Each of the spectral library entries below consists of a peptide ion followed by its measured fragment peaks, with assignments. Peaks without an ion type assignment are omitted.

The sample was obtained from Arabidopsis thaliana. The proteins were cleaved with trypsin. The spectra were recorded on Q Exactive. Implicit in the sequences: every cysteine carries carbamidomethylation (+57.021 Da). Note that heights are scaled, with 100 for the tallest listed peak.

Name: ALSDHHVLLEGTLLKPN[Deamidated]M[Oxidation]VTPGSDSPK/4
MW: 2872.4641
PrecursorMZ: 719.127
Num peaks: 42
129.103 55 y1-H2O
147.113 12 y1
157.134 47 a2
185.129 18 b2
199.181 12 internal-LL-CO
201.125 5 internal-LS
215.139 12 internal-TL
226.157 7 y2-H2O
227.175 5 internal-LL
242.188 13 internal-LK
244.167 16 y2
254.151 12 b3-H2O
272.162 7 b3
331.198 13 y3
344.171 17 y7 2+
360.123 5 internal-PN[Deamidated]M[Oxidation]
380.694 20 b7 2+
385.247 5 internal-GTLL
437.236 47 b8 2+
477.187 5 internal-SDHH
493.774 19 b9 2+
524.251 6 b5
558.298 6 b10 2+
586.809 5 b11 2+
590.276 5 y6
623.786 32 y12 2+
628.322 14 b12-H2O 2+
633.312 7 a6
661.309 42 b6
687.335 100 y7
744.364 6 y14 2+
760.378 47 b7
788.377 16 y8
873.462 38 b8
879.942 6 y17 2+
887.457 6 y9
944.479 6 y18 2+
970.484 13 y10-CH4SO
986.536 14 b9
1034.481 7 y10
1182.568 32 y12-CH4SO
1246.565 44 y12
ID confidence: 0.98